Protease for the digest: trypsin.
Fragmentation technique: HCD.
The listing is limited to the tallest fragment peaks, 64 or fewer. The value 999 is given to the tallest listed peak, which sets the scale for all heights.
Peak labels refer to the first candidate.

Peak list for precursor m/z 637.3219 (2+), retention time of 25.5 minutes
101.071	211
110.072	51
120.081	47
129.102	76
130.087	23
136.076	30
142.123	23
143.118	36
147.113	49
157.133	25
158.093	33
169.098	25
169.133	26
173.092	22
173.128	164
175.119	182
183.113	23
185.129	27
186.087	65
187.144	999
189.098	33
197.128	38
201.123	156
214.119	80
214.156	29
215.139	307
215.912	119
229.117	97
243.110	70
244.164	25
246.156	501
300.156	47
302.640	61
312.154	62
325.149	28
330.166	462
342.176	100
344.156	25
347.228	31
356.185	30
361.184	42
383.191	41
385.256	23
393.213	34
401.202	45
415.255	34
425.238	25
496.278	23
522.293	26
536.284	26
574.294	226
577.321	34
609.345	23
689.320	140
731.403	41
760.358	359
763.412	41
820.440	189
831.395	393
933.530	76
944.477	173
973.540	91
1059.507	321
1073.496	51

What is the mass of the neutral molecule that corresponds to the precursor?
1272.629 Da [(m/z − 1.00728) × 2].

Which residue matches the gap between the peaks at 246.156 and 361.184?
The gap is 115.028, which matches aspartate (D), residue mass 115.027.

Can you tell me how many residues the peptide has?
It has 12 residues.

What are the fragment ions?
175.119: y1, 246.156: y2, 361.184: y3, 574.294: y5, 689.320: y6, 760.358: y7, 831.395: y8, 944.477: y9, 1059.507: y10, 215.139: b2, 330.166: b3, 158.093: y1-NH3, 344.156: y3-NH3, 197.128: b2-H2O, 312.154: b3-H2O, 425.238: b4-H2O, 496.278: b5-H2O, 187.144: a2, 157.133: internal LA-CO, 185.129: internal LA, 201.123: internal LD-CO, 229.117: internal LD, 300.156: internal DLA

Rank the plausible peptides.
* TLDLAADNVDAR (confident, 99%)
Looks chimeric with: VNQIGSVTESIK, 2+, precursor 637.85. Ions: 147.113: y1, 214.119: b2, 342.176: b3, 347.228: y3, 577.321: y5, 820.440: y8, 933.530: y9